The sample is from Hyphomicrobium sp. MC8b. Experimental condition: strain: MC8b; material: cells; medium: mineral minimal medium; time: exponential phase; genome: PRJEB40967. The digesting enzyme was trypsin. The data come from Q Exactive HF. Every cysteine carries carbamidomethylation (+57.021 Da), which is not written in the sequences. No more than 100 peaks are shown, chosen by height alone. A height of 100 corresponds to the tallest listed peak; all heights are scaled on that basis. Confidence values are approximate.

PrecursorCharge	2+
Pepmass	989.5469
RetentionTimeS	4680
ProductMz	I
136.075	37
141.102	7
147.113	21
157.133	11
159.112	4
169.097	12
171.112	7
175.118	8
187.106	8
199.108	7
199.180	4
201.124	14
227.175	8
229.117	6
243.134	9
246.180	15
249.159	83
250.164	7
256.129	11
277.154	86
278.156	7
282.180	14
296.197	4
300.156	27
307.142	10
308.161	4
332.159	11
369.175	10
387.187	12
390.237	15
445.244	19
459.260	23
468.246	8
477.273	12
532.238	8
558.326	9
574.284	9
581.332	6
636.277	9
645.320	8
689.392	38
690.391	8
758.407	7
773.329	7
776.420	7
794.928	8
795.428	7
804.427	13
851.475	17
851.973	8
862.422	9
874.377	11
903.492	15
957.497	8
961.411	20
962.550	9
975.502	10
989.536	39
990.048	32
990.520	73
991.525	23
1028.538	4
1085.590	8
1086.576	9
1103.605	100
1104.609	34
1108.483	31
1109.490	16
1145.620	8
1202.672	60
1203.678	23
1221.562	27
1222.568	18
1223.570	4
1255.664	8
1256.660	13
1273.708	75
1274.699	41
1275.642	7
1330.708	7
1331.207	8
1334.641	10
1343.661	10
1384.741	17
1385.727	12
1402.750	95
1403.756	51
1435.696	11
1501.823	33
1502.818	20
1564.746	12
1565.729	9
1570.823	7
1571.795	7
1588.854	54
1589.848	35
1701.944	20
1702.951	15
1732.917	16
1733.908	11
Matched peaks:
147.113: y1 +K
246.180: y2 +V
689.392: y6
804.427: y7 +D
903.492: y8 +V
1103.605: y10 +LS
1202.672: y11 +V
1273.708: y12 +A
1402.750: y13 +E
1501.823: y14 +V
1588.854: y15 +S
794.928: y15++
1701.944: y16 +L
851.475: y16++
277.154: b2 +YL
390.237: b3 +L
477.273: b4 +S
776.420: b7 +VEA
1732.917: b16
1085.590: y10-H2O
1086.576: y10-NH3
1384.741: y13-H2O
1385.727: y13-NH3
1570.823: y15-H2O
459.260: b4-H2O
558.326: b5-H2O
758.407: b7-H2O
249.159: a2
159.112: internal-SV-CO
169.097: internal-SV-H2O
171.112: internal-AV
187.106: internal-SV
199.180: internal-LL-CO
201.124: internal-LS
227.175: internal-LL
229.117: internal-VE
300.156: internal-VEA
387.187: internal-SVEA
136.075: Imm-Y
250.164: a2 13C
278.156: b2 13C
690.391: y6 13C
795.428: y15++ 13C
851.973: y16++ 13C
1104.609: y10 13C
1203.678: y11 13C
1403.756: y13 13C
1502.818: y14 13C
1589.848: y15 13C
1702.951: y16 13C
1733.908: b16 13C
Peptide call: YLLSVEAVLSVDRGTEVK
Reliability: high
Molecular formula: C88H148N22O29 | Monoisotopic mass: 1977.0783 Da | Protein: DNA-directed RNA polymerase subunit beta' (rpoC, A0A1I7ND08) | Order not shown by the fragments: Y1-L2, L9-S10, R13-E16